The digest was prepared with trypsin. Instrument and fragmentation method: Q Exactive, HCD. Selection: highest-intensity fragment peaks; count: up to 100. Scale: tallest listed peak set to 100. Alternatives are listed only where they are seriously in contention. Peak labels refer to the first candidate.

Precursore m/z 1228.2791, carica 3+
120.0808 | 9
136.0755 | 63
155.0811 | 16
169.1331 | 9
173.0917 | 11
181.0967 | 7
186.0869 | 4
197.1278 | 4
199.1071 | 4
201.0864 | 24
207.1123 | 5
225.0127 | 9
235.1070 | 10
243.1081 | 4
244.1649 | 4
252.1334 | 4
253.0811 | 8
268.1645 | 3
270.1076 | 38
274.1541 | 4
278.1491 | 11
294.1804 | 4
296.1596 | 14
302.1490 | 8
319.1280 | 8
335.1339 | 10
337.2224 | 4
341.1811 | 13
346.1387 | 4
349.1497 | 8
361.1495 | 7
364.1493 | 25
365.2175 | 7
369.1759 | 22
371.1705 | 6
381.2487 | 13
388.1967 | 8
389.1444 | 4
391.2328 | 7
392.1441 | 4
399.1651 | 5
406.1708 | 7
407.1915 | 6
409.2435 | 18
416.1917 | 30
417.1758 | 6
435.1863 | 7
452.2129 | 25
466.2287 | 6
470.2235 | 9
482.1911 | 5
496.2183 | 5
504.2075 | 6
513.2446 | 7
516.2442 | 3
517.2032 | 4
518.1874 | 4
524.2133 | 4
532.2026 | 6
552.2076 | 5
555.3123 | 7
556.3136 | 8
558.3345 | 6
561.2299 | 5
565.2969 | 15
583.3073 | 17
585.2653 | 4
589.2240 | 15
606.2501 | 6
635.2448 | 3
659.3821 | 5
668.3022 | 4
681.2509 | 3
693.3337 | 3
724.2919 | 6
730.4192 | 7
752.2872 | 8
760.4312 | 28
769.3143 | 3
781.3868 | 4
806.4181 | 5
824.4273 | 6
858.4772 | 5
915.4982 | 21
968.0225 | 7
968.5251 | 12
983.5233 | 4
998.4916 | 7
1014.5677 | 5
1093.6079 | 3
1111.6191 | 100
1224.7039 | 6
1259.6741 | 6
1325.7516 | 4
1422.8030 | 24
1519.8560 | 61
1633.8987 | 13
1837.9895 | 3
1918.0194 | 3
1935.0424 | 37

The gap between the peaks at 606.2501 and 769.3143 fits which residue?
The residue matching the gap of 163.0642 is tyrosine (Y), residue mass 163.0633.

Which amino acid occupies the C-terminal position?
It is lysine (K).

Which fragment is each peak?
F immonium 120.0808, Y immonium 136.0755, internal PG 155.0811, internal PV-CO 169.1331, a2 173.0917, internal PT-H2O 181.0967, internal AN 186.0869, internal PV 197.1278, internal PT 199.1071, b2 201.0864, internal YA-CO 207.1123, internal YA 235.1070, internal ANG 243.1081, y2 244.1649, internal LPG 268.1645, internal PGD 270.1076, internal PPT-H2O 278.1491, internal PPT 296.1596, internal FPG 302.1490, internal NGY 335.1339, b3-H2O 346.1387, internal YAN 349.1497, b3 364.1493, internal PGDV 369.1759, internal YANG 406.1708, a4 407.1915, internal PPTI 409.2435, internal PGFN 416.1917, b4-H2O 417.1758, b4 435.1863, internal PGDVT 470.2235, internal PGFNP 513.2446, b5-NH3 532.2026, y12(2+) 556.3136, y5 558.3345, internal YYSF 561.2299, internal PGDVTL 583.3073, b6-NH3 589.2240, b6 606.2501, y6 659.3821, y7 730.4192, b7-NH3 752.2872, y16(2+) 760.4312, b7 769.3143, y9 858.4772, y10 915.4982, y20(2+) 968.0225, y20(2+) iso1 968.5251, y11 1014.5677, y12-H2O 1093.6079, y12 1111.6191, y13 1224.7039, y14 1325.7516, y15 1422.8030, y16 1519.8560, y17 1633.8987, y19 1837.9895, y20-NH3 1918.0194, y20 1935.0424

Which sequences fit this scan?
AEYANGYYSFPGDVTLPGFNPPTIPVGGAATGTRPK
Estimated probability: 0.99

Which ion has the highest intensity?
The annotation at m/z 1111.6191 is y12, which stands for the last 12 residues (PVGGAATGTRPK), charge 1+.